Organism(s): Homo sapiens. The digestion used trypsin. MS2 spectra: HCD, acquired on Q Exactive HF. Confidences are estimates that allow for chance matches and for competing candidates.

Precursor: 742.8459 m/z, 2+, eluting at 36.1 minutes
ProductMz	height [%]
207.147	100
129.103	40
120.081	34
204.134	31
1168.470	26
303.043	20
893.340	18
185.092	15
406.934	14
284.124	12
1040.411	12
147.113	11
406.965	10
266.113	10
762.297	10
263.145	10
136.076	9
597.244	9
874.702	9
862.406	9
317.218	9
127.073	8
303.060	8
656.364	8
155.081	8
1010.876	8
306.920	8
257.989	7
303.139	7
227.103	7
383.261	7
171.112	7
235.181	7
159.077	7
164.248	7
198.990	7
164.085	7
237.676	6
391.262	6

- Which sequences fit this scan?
  SSSRDDNMFQIGK - 99%

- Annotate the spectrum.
  147.113 y1, 204.134 y2, 317.218 y3, 762.297 b7, 893.340 b8, 1040.411 b9, 1168.470 b10, 129.103 y1-H2O, 120.081 imm. F

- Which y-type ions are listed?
  y1, y2 and y3.

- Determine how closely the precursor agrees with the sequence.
  The computed m/z is 742.8435; the error is therefore +3.2 ppm.

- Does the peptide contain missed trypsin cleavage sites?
  Missed cleavages: 1; C-terminal to R4.

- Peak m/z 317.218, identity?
  m/z 317.218 corresponds to y3, i.e. the last 3 residues (IGK), charge 1+.